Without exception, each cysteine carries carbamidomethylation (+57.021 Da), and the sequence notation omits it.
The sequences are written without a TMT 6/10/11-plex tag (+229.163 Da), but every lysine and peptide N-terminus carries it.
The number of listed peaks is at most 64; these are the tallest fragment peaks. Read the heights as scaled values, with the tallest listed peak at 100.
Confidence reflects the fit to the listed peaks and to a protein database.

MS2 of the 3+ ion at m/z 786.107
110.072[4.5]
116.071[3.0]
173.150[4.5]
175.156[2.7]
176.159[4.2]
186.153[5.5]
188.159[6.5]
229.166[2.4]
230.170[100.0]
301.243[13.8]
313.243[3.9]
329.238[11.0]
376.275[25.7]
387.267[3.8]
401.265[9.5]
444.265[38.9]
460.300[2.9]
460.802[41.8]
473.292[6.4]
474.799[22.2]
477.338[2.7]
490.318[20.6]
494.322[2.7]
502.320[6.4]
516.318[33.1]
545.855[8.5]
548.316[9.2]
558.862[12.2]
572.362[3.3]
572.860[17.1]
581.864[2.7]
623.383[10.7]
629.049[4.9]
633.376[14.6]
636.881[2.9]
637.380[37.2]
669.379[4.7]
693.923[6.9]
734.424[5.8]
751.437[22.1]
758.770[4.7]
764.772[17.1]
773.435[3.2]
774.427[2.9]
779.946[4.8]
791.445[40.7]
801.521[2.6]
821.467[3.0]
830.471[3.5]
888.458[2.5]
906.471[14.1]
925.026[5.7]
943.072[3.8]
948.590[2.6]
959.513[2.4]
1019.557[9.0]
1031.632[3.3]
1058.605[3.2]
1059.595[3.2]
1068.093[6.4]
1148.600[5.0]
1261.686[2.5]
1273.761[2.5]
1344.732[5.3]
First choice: VDKFM[Oxidation]IELDGTE[Methyl]NK, fairly high, 90%
Modified residues: oxidation on M5 and methylation on E12
Intensity explained: 56%
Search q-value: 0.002
Protein: Beta-enolase (Eno3, P21550)
Species: Mus musculus
Order not shown by the fragments: none
Annotated peaks:
110.072[4.5] n/a
116.071[3.0] n/a
173.150[4.5] n/a
175.156[2.7] n/a
176.159[4.2] n/a
186.153[5.5] n/a
188.159[6.5] n/a
229.166[2.4] n/a
230.170[100.0] tag ion
301.243[13.8] a1
313.243[3.9] n/a
329.238[11.0] b1
376.275[25.7] y1
387.267[3.8] n/a
401.265[9.5] b3^2
444.265[38.9] b2
460.300[2.9] n/a
460.802[41.8] n/a
473.292[6.4] y2-NH3
474.799[22.2] b4^2
477.338[2.7] n/a
490.318[20.6] y2
494.322[2.7] n/a
502.320[6.4] n/a
516.318[33.1] n/a
545.855[8.5] n/a
548.316[9.2] b5^2
558.862[12.2] n/a
572.362[3.3] n/a
572.860[17.1] n/a
581.864[2.7] n/a
623.383[10.7] n/a
629.049[4.9] n/a
633.376[14.6] y3
636.881[2.9] n/a
637.380[37.2] n/a
669.379[4.7] b7^2
693.923[6.9] n/a
734.424[5.8] y4
751.437[22.1] n/a
758.770[4.7] n/a
764.772[17.1] parent-CH4SO^3
773.435[3.2] y5-H2O
774.427[2.9] n/a
779.946[4.8] n/a
791.445[40.7] y5
801.521[2.6] b3
821.467[3.0] n/a
830.471[3.5] n/a
888.458[2.5] y6-H2O
906.471[14.1] y6
925.026[5.7] n/a
943.072[3.8] n/a
948.590[2.6] b4
959.513[2.4] n/a
1019.557[9.0] y7
1031.632[3.3] b5-CH4SO
1058.605[3.2] n/a
1059.595[3.2] n/a
1068.093[6.4] n/a
1148.600[5.0] y8
1261.686[2.5] y9
1273.761[2.5] b7-CH4SO
1344.732[5.3] n/a

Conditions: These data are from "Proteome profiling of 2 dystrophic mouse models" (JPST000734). Sample species: Mus musculus. Experimental condition: strain: C57BL/6 background; material: tibialis anterior muscle; health: mixed: healthy and Duchenne muscular dystrophy models; multiplexed genotypes: wild type, mdx, mdx52 (3 mice each); fraction: IEF fraction 52. The digesting enzyme was trypsin. Instrument = Q Exactive; fragmentation = HCD.